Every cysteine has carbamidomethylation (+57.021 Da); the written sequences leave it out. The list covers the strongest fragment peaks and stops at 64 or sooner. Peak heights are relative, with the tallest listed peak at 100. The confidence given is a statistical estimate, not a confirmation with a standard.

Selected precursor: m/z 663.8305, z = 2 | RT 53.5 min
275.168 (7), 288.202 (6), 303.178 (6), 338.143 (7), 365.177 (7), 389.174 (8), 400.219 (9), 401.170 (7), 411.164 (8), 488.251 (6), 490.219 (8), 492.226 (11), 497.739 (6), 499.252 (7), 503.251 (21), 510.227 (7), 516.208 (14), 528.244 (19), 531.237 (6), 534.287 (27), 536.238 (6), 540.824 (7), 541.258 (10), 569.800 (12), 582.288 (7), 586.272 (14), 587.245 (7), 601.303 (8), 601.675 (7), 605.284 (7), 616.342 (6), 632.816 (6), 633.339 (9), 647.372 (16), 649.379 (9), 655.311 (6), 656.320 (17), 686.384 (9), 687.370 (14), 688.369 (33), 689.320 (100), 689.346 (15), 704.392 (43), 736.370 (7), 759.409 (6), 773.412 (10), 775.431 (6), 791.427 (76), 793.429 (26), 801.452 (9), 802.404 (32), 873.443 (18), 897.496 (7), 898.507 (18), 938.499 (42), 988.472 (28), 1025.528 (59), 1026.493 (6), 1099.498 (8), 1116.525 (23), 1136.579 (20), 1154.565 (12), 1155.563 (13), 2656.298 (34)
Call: ATESFSGLSNSVK
Reliability: 0.99
Mods: none
Monoisotopic mass: 1325.6463 Da
Error: +0.1 ppm
Matched intensity: 35%
Bond coverage: 7 of 12
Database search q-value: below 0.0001
Protein match: Protein transport protein sft1 (sft1, Q09730)
Neutral mass: 1325.646 Da
Order not fixed by the main ion series: A1-T2, S9-K13
Peak identities: 534.287 y5; 647.372 y6; 704.392 y7; 791.427 y8; 938.499 y9; 1025.528 y10; 1154.565 y11; 389.174 b4; 536.238 b5; 686.384 y7-H2O; 687.370 y7-NH3; 773.412 y8-H2O; 1136.579 y11-H2O; 655.311 parent-NH3++; 1155.563 y11 isotope

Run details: Organism(s): Schizosaccharomyces pombe 927. Conditions of this sample: material: mitochondria; extract: anti-cMyc immunoprecipitate. Digestion protease: trypsin. Mass spectrometer used: timsTOF Pro.